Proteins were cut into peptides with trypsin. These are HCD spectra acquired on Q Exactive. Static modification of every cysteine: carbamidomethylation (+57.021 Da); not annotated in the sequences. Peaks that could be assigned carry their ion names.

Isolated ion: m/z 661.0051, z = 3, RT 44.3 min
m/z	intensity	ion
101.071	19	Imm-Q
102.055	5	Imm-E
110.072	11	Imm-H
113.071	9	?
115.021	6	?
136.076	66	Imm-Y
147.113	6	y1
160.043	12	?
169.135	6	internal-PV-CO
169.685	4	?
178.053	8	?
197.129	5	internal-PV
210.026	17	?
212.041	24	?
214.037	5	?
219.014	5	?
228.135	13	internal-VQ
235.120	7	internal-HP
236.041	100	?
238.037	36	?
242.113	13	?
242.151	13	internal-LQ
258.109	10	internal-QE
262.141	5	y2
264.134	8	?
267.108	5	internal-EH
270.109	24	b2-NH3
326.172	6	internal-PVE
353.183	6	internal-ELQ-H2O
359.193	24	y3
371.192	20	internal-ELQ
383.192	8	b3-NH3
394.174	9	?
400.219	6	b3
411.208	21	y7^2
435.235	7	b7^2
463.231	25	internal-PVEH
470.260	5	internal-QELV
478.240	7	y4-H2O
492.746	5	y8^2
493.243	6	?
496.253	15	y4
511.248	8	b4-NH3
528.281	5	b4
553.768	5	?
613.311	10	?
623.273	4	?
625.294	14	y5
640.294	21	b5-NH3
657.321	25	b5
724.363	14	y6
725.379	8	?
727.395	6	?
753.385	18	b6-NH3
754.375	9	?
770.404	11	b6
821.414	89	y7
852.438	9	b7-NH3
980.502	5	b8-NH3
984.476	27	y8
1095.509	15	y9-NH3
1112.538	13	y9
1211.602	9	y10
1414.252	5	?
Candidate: R(cit)ELQELVQYPVEHPDK, highly likely, 90%
PTMs: citrullination on R1
Mass error: -0.9 ppm
Cleavages seen: 13 of 15
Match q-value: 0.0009
Species: Homo sapiens
Order not shown by the fragments: R1-L3